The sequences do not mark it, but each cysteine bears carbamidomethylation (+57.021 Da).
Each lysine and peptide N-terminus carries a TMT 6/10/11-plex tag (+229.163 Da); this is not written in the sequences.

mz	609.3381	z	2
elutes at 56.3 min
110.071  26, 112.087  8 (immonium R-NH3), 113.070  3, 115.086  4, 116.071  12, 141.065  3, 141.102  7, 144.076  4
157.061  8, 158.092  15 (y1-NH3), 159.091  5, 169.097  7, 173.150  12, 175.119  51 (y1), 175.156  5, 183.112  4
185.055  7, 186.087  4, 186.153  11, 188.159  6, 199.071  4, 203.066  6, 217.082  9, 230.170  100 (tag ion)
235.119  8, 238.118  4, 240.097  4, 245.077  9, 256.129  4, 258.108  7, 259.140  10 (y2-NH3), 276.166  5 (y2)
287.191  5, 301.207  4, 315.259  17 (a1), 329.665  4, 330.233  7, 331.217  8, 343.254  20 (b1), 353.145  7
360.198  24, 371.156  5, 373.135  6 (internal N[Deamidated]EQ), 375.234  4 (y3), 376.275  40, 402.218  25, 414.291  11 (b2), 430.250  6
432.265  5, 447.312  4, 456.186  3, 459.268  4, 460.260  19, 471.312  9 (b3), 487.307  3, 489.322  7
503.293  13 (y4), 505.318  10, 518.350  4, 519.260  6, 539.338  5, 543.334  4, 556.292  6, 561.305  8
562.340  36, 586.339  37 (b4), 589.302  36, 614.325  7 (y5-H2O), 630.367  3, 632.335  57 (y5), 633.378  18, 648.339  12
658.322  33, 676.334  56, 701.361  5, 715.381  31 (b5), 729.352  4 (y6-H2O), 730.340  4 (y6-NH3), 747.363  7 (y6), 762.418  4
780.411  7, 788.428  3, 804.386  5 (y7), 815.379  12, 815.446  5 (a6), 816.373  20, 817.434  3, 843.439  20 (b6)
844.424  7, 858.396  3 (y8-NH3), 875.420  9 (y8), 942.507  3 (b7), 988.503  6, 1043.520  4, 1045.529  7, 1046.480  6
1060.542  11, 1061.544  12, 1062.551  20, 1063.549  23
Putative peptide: LAGN[Deamidated]EQVTR (confidence 99%)
Modified residues: deamidation on N4
Calculated monoisotopic mass: 1216.6615 Da
Mass error: +0.2 ppm
Bond coverage: 8 of 8
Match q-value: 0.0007
Organism: Homo sapiens
Observed mass: 1216.662 Da

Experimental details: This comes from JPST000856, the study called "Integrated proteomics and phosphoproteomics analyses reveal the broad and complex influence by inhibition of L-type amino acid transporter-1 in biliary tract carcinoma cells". The sample was prepared from Homo sapiens. Recorded for this sample: strain: KKU-055; material: biliary tract cancer cells; extract: whole proteome. Cleaved with trypsin. Instrument: Q Exactive.